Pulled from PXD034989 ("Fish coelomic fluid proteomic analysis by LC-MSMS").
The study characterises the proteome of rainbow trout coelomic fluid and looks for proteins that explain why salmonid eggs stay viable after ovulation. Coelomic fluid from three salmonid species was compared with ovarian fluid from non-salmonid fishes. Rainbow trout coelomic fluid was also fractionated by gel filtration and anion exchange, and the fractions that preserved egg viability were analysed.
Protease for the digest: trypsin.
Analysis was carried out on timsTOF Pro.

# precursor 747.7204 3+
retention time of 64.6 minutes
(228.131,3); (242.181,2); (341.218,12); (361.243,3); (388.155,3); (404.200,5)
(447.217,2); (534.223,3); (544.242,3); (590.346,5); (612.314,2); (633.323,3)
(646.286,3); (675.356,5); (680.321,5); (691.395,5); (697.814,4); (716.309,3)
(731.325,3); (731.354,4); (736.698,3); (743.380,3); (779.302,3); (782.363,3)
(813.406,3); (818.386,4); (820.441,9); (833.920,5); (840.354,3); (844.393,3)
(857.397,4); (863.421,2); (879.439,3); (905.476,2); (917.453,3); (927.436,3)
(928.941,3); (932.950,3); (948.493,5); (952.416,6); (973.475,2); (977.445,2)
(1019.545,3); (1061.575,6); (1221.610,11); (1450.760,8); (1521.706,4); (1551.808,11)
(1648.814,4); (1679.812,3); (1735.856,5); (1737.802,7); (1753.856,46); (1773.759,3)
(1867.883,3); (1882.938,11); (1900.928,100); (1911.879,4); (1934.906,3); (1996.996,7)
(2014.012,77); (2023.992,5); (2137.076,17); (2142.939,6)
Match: NLLFSDTTKC[+57.0215]LQETTQTLK (prob. 99%)
Modifications: carbamidomethylation on C10
Molecular formula: C96H161N25O34S
Error: +1.6 ppm
Intensity explained: 67%
Bond coverage: 14 of 18
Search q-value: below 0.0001
Assignments:
(228.131,3) (b2); (242.181,2) (n/a); (341.218,12) (b3); (361.243,3) (y3); (388.155,3) (n/a); (404.200,5) (n/a)
(447.217,2) (n/a); (534.223,3) (n/a); (544.242,3) (n/a); (590.346,5) (y5); (612.314,2) (n/a); (633.323,3) (n/a)
(646.286,3) (n/a); (675.356,5) (y11^2); (680.321,5) (n/a); (691.395,5) (y6); (697.814,4) (n/a); (716.309,3) (n/a)
(731.325,3) (n/a); (731.354,4) (n/a); (736.698,3) (n/a); (743.380,3) (n/a); (779.302,3) (n/a); (782.363,3) (n/a)
(813.406,3) (n/a); (818.386,4) (n/a); (820.441,9) (y7); (833.920,5) (y14^2); (840.354,3) (n/a); (844.393,3) (n/a)
(857.397,4) (n/a); (863.421,2) (n/a); (879.439,3) (n/a); (905.476,2) (n/a); (917.453,3) (n/a); (927.436,3) (n/a)
(928.941,3) (n/a); (932.950,3) (n/a); (948.493,5) (y8); (952.416,6) (n/a); (973.475,2) (n/a); (977.445,2) (n/a)
(1019.545,3) (n/a); (1061.575,6) (y9); (1221.610,11) (y10); (1450.760,8) (y12); (1521.706,4) (n/a); (1551.808,11) (y13)
(1648.814,4) (y14-H2O); (1679.812,3) (n/a); (1735.856,5) (y15-H2O); (1737.802,7) (n/a); (1753.856,46) (y15); (1773.759,3) (n/a)
(1867.883,3) (n/a); (1882.938,11) (y16-H2O); (1900.928,100) (y16); (1911.879,4) (n/a); (1934.906,3) (n/a); (1996.996,7) (y17-NH3)
(2014.012,77) (y17); (2023.992,5) (n/a); (2137.076,17) (n/a); (2142.939,6) (n/a)